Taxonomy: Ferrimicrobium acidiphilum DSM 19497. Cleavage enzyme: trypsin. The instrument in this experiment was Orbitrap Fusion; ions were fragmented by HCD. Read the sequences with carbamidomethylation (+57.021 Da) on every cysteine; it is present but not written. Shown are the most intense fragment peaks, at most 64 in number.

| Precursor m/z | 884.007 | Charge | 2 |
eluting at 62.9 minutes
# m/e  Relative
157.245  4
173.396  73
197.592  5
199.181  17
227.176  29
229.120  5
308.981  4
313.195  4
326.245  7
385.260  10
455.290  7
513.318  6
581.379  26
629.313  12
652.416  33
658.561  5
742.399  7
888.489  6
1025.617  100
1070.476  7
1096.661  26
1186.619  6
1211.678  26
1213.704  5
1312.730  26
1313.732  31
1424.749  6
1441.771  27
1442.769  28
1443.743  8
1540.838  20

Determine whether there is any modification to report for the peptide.
Nope.

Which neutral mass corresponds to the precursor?
Applying (m/z − 1.00728) × 2 yields 1765.999 Da.

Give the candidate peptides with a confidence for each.
ILVETDAPYLAPVPLR, probability 99%

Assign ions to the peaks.
a2 = 199.181, b2 = 227.176, internal VE = 229.120, b3 = 326.245, y3 = 385.260, b4 = 455.290, y9^2 = 513.318, y5 = 581.379, y6 = 652.416, b7 = 742.399, y9 = 1025.617, y10 = 1096.661, y11 = 1211.678, y12 = 1312.730, y12+i = 1313.732, y13-NH3 = 1424.749, y13 = 1441.771, y13+i = 1442.769, y14 = 1540.838

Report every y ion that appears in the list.
y3, y5, y6, y9, y10, y11, y12, y13 and y14.

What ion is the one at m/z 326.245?
m/z 326.245 corresponds to b3, i.e. the first 3 residues (ILV), charge 1+.